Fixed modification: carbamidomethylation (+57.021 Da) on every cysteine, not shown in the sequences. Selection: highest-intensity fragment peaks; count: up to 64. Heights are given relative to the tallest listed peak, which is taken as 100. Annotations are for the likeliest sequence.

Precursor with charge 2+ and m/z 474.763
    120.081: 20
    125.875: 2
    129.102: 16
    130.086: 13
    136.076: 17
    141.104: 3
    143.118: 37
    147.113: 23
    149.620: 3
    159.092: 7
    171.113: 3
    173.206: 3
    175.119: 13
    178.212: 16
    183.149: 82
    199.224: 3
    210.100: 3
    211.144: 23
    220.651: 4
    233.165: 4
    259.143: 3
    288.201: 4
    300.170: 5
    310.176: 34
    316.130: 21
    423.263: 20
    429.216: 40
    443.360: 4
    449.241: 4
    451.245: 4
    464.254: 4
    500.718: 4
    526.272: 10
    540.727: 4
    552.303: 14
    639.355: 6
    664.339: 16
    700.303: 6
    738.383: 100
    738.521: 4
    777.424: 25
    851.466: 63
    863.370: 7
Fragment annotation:
- 147.113: y1+
- 310.176: y2+
- 423.263: y3+
- 552.303: y4+
- 738.383: y5+
- 851.466: y6+
- 211.144: b2+
- 526.272: b4+
- 639.355: b5+
- 129.102: y1-H2O+
- 130.086: y1-NH3+
- 183.149: a2+
- 300.170: int. LW
- 316.130: int. WE
- 429.216: int. LWE
- 136.076: imm(Y)
- 159.092: imm(W)
Peptide: PLWELYK
Assignment confidence: 99%
Modified residues: none
Molecular formula: C48H69N9O11
Intensity explained: 71%
Cleavages seen: 6 of 6
Protein's organism: Trichoplusia ni
Observed mass: 947.511 Da

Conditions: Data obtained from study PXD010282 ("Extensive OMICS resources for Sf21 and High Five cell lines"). Species listed for the study: Spodoptera frugiperda and Trichoplusia ni. Peptides were generated by digestion with trypsin. Processing: isotope clusters collapsed and converted to charge 1; other peaks left as measured.